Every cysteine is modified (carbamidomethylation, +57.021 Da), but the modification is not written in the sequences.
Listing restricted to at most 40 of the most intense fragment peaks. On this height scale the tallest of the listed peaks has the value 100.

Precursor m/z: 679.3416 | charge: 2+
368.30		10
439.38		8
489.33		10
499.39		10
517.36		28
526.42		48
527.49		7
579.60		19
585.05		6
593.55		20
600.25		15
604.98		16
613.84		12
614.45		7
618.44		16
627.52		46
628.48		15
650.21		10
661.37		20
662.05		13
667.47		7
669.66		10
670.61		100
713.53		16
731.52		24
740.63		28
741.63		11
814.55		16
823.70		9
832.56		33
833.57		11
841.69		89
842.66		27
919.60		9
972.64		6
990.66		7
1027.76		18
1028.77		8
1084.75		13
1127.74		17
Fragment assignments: 368.30: y3 | 439.38: y4 | 526.42: y5 | 627.52: y6 | 740.63: y7 | 841.69: y8 | 1027.76: y9 | 1084.75: y10 | 593.55: y11²⁺ | 517.36: b5 | 618.44: b6 | 731.52: b7 | 832.56: b8 | 919.60: b9 | 990.66: b10 | 1127.74: b11 | 499.39: b5-H2O | 713.53: b7-H2O | 814.55: b8-H2O | 972.64: b10-H2O | 489.33: a5 | 670.61: prec-H2O²⁺ | 527.49: y5 iso1 | 628.48: y6 iso1 | 741.63: y7 iso1 | 833.57: b8 iso1 | 842.66: y8 iso1 | 1028.77: y9 iso1
Possible peptides:
* GDTGWTLTSAHVL - 0.99
Modified residues: none; Elemental formula: C60H92N16O20; Precursor mass error: +0.9 ppm; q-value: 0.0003

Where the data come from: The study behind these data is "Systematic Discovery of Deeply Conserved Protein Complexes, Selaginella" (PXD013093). The sample was taken from Selaginella moellendorffii. Sample details: run type: fraction series; material: green tissue; extract: native protein extract, size exclusion chromatography; fraction: SEC fraction 30. Proteins were cut into peptides with trypsin. Spectra were acquired on Orbitrap Fusion Lumos. Fragment masses are of low resolution, good to about 0.5 m/z.